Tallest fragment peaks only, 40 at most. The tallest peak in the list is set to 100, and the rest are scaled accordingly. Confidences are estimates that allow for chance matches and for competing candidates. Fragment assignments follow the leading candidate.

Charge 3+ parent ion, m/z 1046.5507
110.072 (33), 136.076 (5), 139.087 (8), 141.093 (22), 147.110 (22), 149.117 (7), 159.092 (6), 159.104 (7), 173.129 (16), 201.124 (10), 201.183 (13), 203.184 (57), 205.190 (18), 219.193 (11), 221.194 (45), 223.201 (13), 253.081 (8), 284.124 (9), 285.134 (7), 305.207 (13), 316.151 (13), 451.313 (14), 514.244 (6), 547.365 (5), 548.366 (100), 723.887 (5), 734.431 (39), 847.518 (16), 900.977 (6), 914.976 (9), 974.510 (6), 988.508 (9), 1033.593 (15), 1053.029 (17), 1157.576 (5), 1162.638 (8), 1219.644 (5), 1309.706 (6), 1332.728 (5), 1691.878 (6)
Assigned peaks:
451.313  y1 +K(itraq8)
548.366  y2 +P
734.431  y4 +GE
847.518  y5 +L
1162.638  y7 +EW
1309.706  y8 +F
723.887  y9²⁺ +H
201.124  b2 +TV
316.151  b3 +D
1219.644  b9
1332.728  b10 +I
1691.878  b13 +IMD
914.976  b14²⁺ +H
988.508  b15²⁺ +F
1053.029  b16²⁺ +E
173.129  a2
284.124  GEP internal
285.134  HF internal
110.072  imm(H)
159.092  imm(W)
Top candidate: TVDLGDK(itraq8)GEIIMDHFEWLGEPK(itraq8)
Posterior probability: 0.99
Molecular formula: C128[13C]14H221N33[15N]2O42S | Calculated mass: 3136.6364 Da | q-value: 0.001 | From protein: Endoribonuclease-like protein (C7M84_000958, A0A423TV46) | Position in protein: 274-295 | Organism: Penaeus vannamei | Observed mass: 3136.630 Da

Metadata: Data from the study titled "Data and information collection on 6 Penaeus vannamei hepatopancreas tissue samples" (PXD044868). The sample material stems from Penaeus vannamei. Sample conditions: material: hepatopancreas; treatment: white spot syndrome virus infection; time: 12 h post infection. Digestion protease: trypsin. Spectrometer: Q Exactive HF.